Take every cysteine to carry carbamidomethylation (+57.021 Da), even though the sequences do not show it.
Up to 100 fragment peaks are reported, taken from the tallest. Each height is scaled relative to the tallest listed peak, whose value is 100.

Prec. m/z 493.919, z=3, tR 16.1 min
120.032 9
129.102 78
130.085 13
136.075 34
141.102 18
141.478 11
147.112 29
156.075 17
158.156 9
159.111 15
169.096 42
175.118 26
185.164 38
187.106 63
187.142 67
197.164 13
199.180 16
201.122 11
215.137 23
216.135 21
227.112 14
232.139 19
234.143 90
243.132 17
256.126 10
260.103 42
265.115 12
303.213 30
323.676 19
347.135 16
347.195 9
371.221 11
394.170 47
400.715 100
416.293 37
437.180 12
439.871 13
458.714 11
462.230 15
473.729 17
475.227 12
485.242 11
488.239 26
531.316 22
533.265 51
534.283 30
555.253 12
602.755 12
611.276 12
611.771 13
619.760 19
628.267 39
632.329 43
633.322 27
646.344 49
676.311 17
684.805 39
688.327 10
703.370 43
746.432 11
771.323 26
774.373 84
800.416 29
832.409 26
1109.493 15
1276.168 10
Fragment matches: 147.112: y1, 303.213: y2, 416.293: y3, 531.316: y4, 646.344: y5, 323.676: y5 2+, 832.409: y7, 473.729: y8 2+, 1109.493: y9, 555.253: y9 2+, 676.311: y11 2+, 371.221: b3, 534.283: b4, 129.102: y1-H2O, 130.085: y1-NH3, 611.276: y10-NH3 2+, 688.327: b6-NH3, 488.239: p-NH3 3+, 136.075: imm Y
Match: KIEYNGEDDLRK - very strong
Modified residues: none
Elemental formula: C63H102N18O23
Share of listed intensity explained: 27%
Bonds covered: 9 of 11
Protein's organism: Caenorhabditis elegans
Neutral mass: 1478.735 Da
Order taken from the database: I2-E3, G6-E7

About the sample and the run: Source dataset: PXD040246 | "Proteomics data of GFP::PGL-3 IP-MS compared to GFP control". The sample was sourced from Caenorhabditis elegans. The digest was prepared with trypsin. The fragmentation method was HCD, and the measurements were made on Orbitrap Exploris 480.